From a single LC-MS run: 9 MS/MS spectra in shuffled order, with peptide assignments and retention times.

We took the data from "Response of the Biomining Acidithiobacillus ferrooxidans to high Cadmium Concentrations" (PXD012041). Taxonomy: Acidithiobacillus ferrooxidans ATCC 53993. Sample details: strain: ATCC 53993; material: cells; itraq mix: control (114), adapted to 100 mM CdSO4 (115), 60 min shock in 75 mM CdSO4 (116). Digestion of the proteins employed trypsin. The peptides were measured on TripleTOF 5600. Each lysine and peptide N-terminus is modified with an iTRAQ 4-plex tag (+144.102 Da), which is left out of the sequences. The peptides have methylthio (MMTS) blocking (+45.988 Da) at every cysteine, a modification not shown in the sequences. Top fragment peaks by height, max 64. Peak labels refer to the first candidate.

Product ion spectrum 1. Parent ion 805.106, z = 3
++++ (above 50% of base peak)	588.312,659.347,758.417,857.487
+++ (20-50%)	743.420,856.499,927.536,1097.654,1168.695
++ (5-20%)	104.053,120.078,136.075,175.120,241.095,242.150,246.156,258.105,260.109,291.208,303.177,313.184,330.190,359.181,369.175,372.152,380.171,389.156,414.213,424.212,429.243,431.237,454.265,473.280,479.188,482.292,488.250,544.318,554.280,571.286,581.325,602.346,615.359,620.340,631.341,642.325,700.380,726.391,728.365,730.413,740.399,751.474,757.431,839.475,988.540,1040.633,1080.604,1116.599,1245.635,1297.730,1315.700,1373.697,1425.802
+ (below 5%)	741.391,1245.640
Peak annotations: imm M at 104.053, y1 at 175.120, internal IQ at 242.150, b1 at 246.156, internal MQ at 260.109, y2 at 303.177, y3-NH3 at 414.213, y3 at 431.237, b3 at 473.280, y4 at 544.318, b4-NH3 at 571.286, b4 at 588.312, y5 at 615.359, b5-NH3 at 642.325, b5 at 659.347, y6-NH3 at 726.391, b6-H2O at 740.399, b6-NH3 at 741.391, y6 at 743.420, b6 at 758.417, b7-H2O at 839.475, y7 at 856.499, b7 at 857.487, y8 at 927.536, b8 at 988.540, y9 at 1040.633, y10-NH3 at 1080.604, y10 at 1097.654, b9 at 1116.599, y11 at 1168.695, b10 at 1245.635, y12 at 1297.730, b12 at 1373.697, y13 at 1425.802
Candidates, best first: {"TLNDAVVMQEAGLAIQALQQR": "near certain, 99%"}
Eluted at 167.5 min

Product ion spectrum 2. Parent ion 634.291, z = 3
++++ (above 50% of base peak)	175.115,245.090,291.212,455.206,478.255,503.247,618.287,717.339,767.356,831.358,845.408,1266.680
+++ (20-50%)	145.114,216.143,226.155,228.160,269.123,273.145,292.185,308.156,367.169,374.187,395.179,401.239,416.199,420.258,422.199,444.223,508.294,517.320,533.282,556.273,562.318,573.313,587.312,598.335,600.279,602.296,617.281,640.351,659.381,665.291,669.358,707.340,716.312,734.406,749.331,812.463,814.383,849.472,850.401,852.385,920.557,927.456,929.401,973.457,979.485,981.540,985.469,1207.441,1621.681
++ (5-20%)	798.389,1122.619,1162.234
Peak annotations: y1 at 175.115, b2 at 455.206, y4 at 503.247, y5-H2O at 600.279, y5 at 618.287, b4 at 716.312, y6 at 717.339, b5 at 831.358, y8 at 845.408, y10 at 973.457
Candidates, best first: {"YM(ox)FNDPGAGAVDEQAR": "near certain, 99%"}
Eluted at 67.0 min

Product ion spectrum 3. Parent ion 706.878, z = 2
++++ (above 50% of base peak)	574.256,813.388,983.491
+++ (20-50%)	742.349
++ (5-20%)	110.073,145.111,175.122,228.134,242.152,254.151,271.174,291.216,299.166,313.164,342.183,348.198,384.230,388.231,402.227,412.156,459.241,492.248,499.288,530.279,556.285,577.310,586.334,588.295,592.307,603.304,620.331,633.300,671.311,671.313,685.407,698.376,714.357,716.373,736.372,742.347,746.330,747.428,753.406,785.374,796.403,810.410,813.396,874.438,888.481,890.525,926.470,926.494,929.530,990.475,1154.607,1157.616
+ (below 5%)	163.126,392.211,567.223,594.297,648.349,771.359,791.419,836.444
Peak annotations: internal GLG at 228.134, y3-H2O at 242.152, b2-H2O at 313.164, b5 at 574.256, b6 at 671.311, a7 at 714.357, b7 at 742.349, b8 at 813.388, b9 at 926.470, b10 at 983.491
Candidates, best first: {"EGAGDPAALGLGAAV": "near certain, 99%"}
Eluted at 99.9 min

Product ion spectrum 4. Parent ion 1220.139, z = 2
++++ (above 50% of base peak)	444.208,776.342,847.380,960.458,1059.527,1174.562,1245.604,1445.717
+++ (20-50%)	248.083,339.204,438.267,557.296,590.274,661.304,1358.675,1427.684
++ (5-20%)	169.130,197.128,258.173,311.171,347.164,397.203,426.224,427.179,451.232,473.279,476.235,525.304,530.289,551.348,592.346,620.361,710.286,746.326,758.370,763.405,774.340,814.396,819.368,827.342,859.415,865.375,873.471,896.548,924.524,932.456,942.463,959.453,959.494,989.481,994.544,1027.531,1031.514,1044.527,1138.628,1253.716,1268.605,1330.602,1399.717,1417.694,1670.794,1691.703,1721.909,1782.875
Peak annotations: internal PV at 197.128, y2 at 248.083, internal PVN at 311.171, internal PQL at 339.204, y4-NH3 at 427.179, y4 at 444.208, b3 at 476.235, y5 at 557.296, b4 at 590.274, b5 at 661.304, b6 at 776.342, b7 at 847.380, b8-H2O at 942.463, b8 at 960.458, y9 at 994.544, b9 at 1059.527, b10 at 1174.562, b11 at 1245.604, b12 at 1358.675, b13-H2O at 1427.684, b13 at 1445.717, b15 at 1670.794
Candidates, best first: {"AMENADALVDALSPQLVIPVND": "near certain, 99%"}
Eluted at 179.1 min

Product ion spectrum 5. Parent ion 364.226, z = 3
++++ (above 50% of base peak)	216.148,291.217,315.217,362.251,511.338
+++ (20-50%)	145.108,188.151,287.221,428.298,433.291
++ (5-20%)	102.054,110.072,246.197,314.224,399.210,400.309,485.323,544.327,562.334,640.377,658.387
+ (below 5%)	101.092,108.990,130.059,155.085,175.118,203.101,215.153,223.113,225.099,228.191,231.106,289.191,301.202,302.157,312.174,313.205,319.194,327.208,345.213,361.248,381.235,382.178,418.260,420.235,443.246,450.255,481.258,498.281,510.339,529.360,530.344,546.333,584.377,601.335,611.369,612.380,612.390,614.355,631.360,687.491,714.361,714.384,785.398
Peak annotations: imm E at 102.054, intact tag at 145.108, a1 at 188.151, b1 at 216.148, a2 at 287.221, y1 at 291.217, b2 at 315.217, y2 at 362.251, a3 at 400.309, b3 at 428.298, y3 at 433.291, b4-H2O at 511.338, b4 at 529.360, y4-H2O at 544.327, y4 at 562.334, b5-H2O at 640.377, b5 at 658.387
Candidates, best first: {"AVLTEAAK": "near certain, 99%"}
Eluted at 42.0 min

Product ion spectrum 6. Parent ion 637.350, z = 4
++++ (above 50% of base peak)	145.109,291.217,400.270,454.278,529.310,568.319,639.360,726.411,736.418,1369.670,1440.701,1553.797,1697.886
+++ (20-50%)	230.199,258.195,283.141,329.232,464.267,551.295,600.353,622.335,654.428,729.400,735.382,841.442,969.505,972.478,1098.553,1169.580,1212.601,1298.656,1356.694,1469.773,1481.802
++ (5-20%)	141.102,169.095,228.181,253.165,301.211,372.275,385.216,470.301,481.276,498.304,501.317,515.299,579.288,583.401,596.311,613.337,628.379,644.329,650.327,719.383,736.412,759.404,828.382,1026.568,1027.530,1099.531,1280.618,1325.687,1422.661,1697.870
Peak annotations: intact tag at 145.109, a1 at 230.199, b1 at 258.195, internal PAN at 283.141, y1 at 291.217, b2 at 329.232, a3 at 372.275, b3 at 400.270, y2 at 454.278, internal LRDL at 498.304, a4 at 501.317, b4 at 529.310, y3-NH3 at 551.295, y3 at 568.319, b5 at 600.353, y4-NH3 at 622.335, y4 at 639.360, y5-NH3 at 719.383, b6 at 729.400, b12++ at 735.382, y5 at 736.412, b8 at 972.478, b11 at 1356.694, b12 at 1469.773, b14 at 1697.886
Candidates, best first: {"IAAEAEQDLRDLLDIPANYK": "near certain, 99%"}
Eluted at 171.0 min

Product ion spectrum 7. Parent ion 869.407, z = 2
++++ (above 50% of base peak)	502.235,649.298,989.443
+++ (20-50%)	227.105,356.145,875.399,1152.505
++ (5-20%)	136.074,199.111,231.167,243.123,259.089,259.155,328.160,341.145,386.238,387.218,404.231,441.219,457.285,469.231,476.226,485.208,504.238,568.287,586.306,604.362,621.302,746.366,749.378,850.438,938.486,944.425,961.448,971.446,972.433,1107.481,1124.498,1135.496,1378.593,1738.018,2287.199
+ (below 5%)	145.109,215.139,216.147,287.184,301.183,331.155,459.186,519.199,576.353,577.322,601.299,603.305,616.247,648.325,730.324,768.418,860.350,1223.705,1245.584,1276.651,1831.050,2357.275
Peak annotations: imm Y at 136.074, intact tag at 145.109, y2 at 231.167, internal EE at 259.089, b1 at 259.155, internal PEN at 341.145, internal PEE at 356.145, b2 at 387.218, internal PEEL at 469.231, b3-NH3 at 485.208, b3 at 502.235, y5-H2O at 568.287, y5 at 586.306, b4 at 649.298, b5 at 746.366, y6 at 749.378, b6 at 875.399, a7 at 961.448, b7-H2O at 971.446, b7-NH3 at 972.433, b7 at 989.443, b8-NH3 at 1135.496, b8 at 1152.505, b10 at 1378.593
Candidates, best first: {"NQDFPENYPEELV": "near certain, 99%"}
Eluted at 108.9 min

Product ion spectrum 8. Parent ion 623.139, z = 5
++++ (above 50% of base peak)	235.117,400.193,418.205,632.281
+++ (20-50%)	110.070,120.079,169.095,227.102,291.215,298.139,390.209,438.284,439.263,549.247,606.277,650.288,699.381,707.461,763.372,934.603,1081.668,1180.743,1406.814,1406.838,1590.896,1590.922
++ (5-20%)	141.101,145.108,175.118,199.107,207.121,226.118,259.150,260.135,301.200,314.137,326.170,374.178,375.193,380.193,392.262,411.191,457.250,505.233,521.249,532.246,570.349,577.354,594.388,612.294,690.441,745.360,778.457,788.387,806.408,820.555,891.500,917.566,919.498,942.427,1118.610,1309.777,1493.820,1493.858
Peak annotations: imm H at 110.070, imm F at 120.079, intact tag at 145.108, y1 at 175.118, internal EP-CO at 199.107, internal GAP at 226.118, internal EP at 227.102, internal PH at 235.117, b1 at 260.135, internal PAE at 298.139, internal SPE at 314.137, internal PEV at 326.170, a3 at 390.209, b3-H2O at 400.193, internal PSPE at 411.191, b3 at 418.205, a4 at 521.249, b4 at 549.247, y3-NH3 at 577.354, y3 at 594.388, b5-H2O at 632.281, b5 at 650.288, y4-NH3 at 690.441, y4 at 707.461, b6-H2O at 745.360, b6 at 763.372, y5 at 820.555, y6-NH3 at 917.566, y6 at 934.603, y7 at 1081.668, y8 at 1180.743, y9 at 1309.777, y10 at 1406.838, y11 at 1493.858, y12 at 1590.922
Candidates, best first: {"DGTMTLVGAPAEPHPSPEVFNLIFKR": "near certain, 99%"}
Eluted at 144.3 min

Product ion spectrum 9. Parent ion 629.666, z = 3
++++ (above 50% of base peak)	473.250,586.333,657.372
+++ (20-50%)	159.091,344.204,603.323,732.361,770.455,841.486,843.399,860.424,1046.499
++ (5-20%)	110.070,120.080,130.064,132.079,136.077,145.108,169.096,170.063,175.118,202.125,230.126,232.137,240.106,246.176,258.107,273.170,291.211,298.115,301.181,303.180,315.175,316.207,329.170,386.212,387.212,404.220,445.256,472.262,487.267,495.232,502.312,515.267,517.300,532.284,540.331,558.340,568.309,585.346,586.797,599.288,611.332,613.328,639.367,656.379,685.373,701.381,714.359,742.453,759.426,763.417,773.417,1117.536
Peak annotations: intact tag at 145.108, imm W at 159.091, y1 at 175.118, y2 at 232.137, internal QE at 258.107, b2 at 273.170, y3 at 303.180, a3 at 316.207, b3 at 344.204, y4-H2O at 386.212, y4 at 404.220, a4 at 445.256, b4 at 473.250, y5-NH3 at 515.267, y5 at 532.284, a5 at 558.340, b5 at 586.333, y6 at 603.323, b6-H2O at 639.367, b6 at 657.372, y7-H2O at 714.359, y7 at 732.361, a7 at 742.453, b7 at 770.455, b8 at 841.486, y8-NH3 at 843.399, y8 at 860.424, y9 at 1046.499, y10 at 1117.536
Candidates, best first: {"GAAELALAWQEAQTAGR": "near certain, 99%"}
Eluted at 116.2 min